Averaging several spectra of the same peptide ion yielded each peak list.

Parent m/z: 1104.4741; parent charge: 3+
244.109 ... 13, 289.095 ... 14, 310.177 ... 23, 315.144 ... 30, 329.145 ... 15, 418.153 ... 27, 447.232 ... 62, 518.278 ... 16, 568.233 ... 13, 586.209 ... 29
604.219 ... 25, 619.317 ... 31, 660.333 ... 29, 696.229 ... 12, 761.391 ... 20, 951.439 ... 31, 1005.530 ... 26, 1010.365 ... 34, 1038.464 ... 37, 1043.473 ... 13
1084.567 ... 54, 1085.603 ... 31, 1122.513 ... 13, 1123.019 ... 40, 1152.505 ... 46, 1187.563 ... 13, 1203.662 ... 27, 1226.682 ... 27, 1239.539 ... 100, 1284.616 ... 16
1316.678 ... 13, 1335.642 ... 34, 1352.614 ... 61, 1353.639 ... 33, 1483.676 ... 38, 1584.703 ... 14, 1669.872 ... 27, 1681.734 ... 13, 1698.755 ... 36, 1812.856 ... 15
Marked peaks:
m/z 310.177: y2
m/z 447.232: y3
m/z 518.278: y4
m/z 619.317: y5
m/z 951.439: y8
m/z 1038.464: y9
m/z 1152.505: y10
m/z 1239.539: y11
m/z 1352.614: y12
m/z 1483.676: y13
m/z 1584.703: y14
m/z 1698.755: y15
m/z 1123.019: y20^2
m/z 1187.563: y21^2
m/z 315.144: b3
m/z 568.233: y10-NH3^2
m/z 1681.734: y15-NH3
m/z 244.109: GW internal
m/z 418.153: WC(+57.02)A internal
m/z 1353.639: y12+i
Peptide call: AGWC(+57.02)ADYNEPTSF(+0.98)LNTMLSNSSMNTAHYK
Reliability: 0.99
Modified residues: carbamidomethylation on C4 and deamidation on F13 | Elemental formula: C142H207N37O49S3 | Bonds covered: 15 of 28 | Protein match: Periplasmic oligopeptide-binding protein OppA (oppA, P23843)

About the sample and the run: Sample source (organism): Escherichia coli. Fragmentation technique: HCD.